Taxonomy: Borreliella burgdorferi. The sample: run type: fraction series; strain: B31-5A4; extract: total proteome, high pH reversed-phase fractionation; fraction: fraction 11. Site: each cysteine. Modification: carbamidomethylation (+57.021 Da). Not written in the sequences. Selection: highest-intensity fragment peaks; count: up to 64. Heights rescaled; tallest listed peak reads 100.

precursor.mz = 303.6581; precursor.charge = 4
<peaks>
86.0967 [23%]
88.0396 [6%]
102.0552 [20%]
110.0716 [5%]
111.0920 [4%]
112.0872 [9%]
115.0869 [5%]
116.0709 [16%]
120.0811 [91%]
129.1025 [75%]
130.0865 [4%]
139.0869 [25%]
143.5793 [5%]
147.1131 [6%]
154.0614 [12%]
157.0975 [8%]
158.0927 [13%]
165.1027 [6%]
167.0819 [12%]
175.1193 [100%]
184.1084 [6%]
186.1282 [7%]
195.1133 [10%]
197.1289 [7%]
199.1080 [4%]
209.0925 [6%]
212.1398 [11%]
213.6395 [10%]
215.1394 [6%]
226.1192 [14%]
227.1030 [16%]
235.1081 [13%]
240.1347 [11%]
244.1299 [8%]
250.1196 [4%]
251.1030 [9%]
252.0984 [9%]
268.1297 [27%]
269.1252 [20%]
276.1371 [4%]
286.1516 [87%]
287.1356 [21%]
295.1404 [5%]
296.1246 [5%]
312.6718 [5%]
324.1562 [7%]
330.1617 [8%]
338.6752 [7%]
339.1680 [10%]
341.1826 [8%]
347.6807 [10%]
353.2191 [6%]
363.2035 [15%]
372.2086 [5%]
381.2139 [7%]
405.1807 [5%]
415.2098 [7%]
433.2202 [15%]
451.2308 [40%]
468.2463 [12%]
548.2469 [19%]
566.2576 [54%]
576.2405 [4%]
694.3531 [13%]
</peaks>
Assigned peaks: imm. L/I at 86.0967, imm. D at 88.0396, imm. E at 102.0552, imm. R-NH3 at 112.0872, imm. F at 120.0811, y_2-H2O++ at 143.5793, y_1-NH3+ at 158.0927, y_1+ at 175.1193, b_2-CH4SO+ at 212.1398, y_3++ at 226.1192, int KD at 244.1299, b_2+ at 276.1371, y_2-H2O+ at 286.1516, y_2-NH3+ at 287.1356, y_5-H2O++ at 338.6752, y_5-NH3++ at 339.1680, b_3-CH4SO+ at 341.1826, y_5++ at 347.6807, b_3+ at 405.1807, y_3-H2O+ at 433.2202, y_3+ at 451.2308, y_4-H2O+ at 548.2469, y_4+ at 566.2576, y_5+ at 694.3531
Top hit: M[+15.9949]KEIKDFER (99%)
PTMs: oxidation on M1
Chemical formula: C52H86N14O17S
Calculated monoisotopic mass: 1210.6016 Da
Error: +1.4 ppm
Matched intensity: 58%
Backbone bonds with an ion: 6 of 8
Observed mass: 1210.603 Da